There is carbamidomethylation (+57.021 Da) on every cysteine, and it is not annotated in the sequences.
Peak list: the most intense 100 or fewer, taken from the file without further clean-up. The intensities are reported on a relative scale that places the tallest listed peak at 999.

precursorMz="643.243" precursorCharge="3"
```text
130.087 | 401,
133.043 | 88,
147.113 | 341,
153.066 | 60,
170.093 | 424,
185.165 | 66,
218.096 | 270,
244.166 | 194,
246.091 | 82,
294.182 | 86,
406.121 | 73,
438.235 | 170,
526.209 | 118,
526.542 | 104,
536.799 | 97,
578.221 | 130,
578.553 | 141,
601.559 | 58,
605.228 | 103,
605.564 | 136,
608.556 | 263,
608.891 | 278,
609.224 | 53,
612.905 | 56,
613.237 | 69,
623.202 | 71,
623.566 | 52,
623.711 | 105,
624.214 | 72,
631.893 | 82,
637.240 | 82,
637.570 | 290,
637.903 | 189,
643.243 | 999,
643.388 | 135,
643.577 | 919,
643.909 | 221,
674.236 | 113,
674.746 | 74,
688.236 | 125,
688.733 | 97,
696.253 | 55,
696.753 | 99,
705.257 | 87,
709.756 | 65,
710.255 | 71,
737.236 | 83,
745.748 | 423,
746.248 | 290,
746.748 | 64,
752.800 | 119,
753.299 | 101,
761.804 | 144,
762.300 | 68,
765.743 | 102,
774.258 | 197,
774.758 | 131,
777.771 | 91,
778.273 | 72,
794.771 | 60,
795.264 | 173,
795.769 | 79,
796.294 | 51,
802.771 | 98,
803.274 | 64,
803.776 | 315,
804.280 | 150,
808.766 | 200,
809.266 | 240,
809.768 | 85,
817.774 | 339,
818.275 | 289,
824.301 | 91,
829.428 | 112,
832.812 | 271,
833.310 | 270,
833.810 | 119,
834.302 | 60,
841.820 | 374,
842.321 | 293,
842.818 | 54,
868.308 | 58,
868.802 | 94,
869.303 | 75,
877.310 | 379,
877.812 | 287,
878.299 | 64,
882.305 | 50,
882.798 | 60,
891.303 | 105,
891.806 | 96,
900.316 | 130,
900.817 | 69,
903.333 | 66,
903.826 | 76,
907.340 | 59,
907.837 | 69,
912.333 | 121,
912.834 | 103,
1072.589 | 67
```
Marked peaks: 147.113 y1 +K, 294.182 y2 +F, 438.235 y4 +GS, 705.257 y12++, 761.804 y13++ +L, 841.820 y14++ +C, 907.340 y15++ +M, 605.228 y15+++, 246.091 b2 +NM, 406.121 b3 +C, 130.087 y1-NH3, 696.253 y12-H2O++, 696.753 y12-NH3++, 752.800 y13-H2O++, 832.812 y14-H2O++, 218.096 a2, 637.240 precursor-H2O+++, 637.570 precursor-NH3+++, 643.243 precursor+++, 133.043 imm C(cam), 605.564 y15+++ M+1, 637.903 precursor-NH3+++ M+1, 643.577 precursor+++ M+1, 643.909 precursor+++ M+2, 753.299 y13-H2O++ M+1, 762.300 y13++ M+1, 833.310 y14-H2O++ M+1, 833.810 y14-H2O++ M+2, 842.321 y14++ M+1, 842.818 y14++ M+2, 907.837 y15++ M+1
Call: NMCLNGMCINEDGSFK + a calcium ion in place of two protons (+37.947 Da) (site open)
P(correct): 90%

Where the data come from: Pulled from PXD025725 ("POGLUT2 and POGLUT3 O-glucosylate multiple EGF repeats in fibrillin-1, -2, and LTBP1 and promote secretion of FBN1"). Species: Homo sapiens. Experimental condition: strain: HEK293T; material: recombinant protein purified from conditioned medium; genotype: POGLUT2 and POGLUT3 double knockout; protein: FBN1 N-terminal fragment. The protein sample was treated with trypsin for digestion. For these measurements the instrument was Q Exactive and fragmentation was done by HCD.